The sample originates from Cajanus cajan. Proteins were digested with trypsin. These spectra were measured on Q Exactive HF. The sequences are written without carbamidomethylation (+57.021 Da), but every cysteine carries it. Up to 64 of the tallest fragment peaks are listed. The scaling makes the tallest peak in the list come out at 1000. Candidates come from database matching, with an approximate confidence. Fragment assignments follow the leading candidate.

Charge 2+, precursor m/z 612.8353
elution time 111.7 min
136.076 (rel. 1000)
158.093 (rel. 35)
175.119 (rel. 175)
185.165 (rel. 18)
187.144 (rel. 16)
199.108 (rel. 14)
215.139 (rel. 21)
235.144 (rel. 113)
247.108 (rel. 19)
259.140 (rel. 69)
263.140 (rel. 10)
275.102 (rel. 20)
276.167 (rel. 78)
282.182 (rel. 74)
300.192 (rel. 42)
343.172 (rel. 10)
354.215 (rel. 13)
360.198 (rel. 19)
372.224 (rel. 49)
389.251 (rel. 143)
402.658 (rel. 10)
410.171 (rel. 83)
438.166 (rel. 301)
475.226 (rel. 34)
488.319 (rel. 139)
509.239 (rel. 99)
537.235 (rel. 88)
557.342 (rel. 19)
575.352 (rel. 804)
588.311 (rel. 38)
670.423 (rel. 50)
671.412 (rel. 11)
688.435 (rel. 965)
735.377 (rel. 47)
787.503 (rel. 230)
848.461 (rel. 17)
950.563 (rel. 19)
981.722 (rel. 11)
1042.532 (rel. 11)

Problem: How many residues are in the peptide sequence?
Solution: Length: 10 residues.

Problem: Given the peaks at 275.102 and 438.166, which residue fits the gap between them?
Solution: Peak-to-peak difference 163.064; matches tyrosine (Y), residue mass 163.063.

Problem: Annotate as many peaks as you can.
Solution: 136.076 is Y immonium; 688.435 is y6+; 575.352 is y5+; 438.166 is b3+; 787.503 is y7+; 175.119 is y1+; 389.251 is y3+; 488.319 is y4+; 235.144 is internal YV-CO; 509.239 is a4+; 537.235 is b4+; 410.171 is a3+; 276.167 is y2+; 282.182 is internal VLS-H2O; 259.140 is y2-NH3+; 670.423 is y6-H2O+; 372.224 is y3-NH3+; 300.192 is internal VLS; 158.093 is y1-NH3+; 215.139 is internal LT; 275.102 is b2+; 557.342 is y5-H2O+; 950.563 is y8+; 247.108 is a2+; 187.144 is internal LT-CO; 671.412 is y6-NH3+; 263.140 is internal YV

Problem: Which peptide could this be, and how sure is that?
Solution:
1. [Gln->pyro-Glu]-QYYVLSVLTR	confident, 99%

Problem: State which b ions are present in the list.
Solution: b2, b3 and b4.

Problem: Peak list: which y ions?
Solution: y1, y2, y3, y4, y5, y6, y7 and y8.